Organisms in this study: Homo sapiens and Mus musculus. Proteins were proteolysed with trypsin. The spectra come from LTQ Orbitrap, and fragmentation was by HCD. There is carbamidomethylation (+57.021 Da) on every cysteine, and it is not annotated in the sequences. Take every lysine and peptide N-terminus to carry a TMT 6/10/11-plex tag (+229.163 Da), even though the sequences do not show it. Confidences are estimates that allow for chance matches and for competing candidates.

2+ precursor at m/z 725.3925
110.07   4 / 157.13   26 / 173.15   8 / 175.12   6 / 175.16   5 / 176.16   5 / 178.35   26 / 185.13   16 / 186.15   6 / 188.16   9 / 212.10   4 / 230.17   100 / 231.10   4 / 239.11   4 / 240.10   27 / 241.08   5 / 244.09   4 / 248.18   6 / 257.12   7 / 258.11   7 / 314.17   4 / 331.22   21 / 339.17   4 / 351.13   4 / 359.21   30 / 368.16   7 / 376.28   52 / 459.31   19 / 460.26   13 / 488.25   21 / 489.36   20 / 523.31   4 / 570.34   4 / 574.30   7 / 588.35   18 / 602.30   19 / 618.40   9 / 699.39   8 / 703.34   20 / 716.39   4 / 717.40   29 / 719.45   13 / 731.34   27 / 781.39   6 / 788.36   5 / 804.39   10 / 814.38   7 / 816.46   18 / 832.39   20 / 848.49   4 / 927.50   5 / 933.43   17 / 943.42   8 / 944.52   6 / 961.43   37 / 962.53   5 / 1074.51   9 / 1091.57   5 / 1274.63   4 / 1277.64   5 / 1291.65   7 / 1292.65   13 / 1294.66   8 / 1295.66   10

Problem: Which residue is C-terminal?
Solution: K, that is, lysine.

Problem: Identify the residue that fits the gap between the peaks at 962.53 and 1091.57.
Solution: Subtraction gives 129.04, which matches the residue mass of glutamate (E) (129.04).

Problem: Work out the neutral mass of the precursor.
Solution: 1448.770 Da, which is the difference m/z − 1.00728 multiplied by 2.

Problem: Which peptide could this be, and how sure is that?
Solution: EENETEIK - confident, 99%

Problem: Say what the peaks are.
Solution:
  230.17 cleaved tag
  331.22 a1
  359.21 b1
  376.28 y1
  460.26 a2
  488.25 b2
  489.36 y2
  574.30 a3
  602.30 b3
  618.40 y3
  703.34 a4
  716.39 precursor-18^2
  719.45 y4
  731.34 b4
  804.39 a5
  814.38 b5-18
  832.39 b5
  848.49 y5
  933.43 a6
  943.42 b6-18
  944.52 y6-18
  961.43 b6
  962.53 y6
  1074.51 b7
  1091.57 y7

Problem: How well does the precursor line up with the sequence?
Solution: By calculation the m/z is 725.3955, which means an error of -4.1 ppm.

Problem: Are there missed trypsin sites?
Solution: No.